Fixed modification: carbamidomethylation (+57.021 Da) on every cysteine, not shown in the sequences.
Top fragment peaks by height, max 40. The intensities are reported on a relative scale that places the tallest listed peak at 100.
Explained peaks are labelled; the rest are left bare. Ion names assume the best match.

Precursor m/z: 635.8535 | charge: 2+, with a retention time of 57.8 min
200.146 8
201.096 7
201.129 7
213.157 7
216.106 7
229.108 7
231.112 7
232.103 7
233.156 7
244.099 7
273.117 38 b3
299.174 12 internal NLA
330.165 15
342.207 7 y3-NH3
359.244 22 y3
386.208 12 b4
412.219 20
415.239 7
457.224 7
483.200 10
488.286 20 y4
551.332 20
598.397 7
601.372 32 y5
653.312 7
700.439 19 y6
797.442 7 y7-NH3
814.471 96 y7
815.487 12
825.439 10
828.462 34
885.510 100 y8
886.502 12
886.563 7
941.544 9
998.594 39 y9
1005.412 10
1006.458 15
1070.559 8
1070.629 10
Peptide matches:
- TGNLANVIEIAR, 90%
Modifications: none
Error: -9.2 ppm
Bonds covered: 7 of 11
Residues whose order the peaks leave open: T1-N3, I10-R12

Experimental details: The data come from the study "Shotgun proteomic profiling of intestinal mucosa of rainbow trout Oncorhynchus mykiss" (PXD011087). The sample under study is from Oncorhynchus mykiss. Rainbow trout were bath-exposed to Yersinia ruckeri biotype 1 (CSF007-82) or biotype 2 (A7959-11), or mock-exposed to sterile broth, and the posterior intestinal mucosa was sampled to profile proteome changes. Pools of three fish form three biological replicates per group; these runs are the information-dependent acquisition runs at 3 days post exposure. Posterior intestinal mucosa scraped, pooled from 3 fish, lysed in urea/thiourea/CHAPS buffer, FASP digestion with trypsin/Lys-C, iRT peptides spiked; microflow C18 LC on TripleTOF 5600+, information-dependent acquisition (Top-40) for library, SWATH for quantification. Experimental condition: material: posterior intestinal mucosa; treatment: Yersinia ruckeri biotype 2 (A7959-11) bath exposure; time: 3 days post exposure; extract: FASP tryptic digest. Digestion: trypsin. Mass spectrometer used: TripleTOF 5600.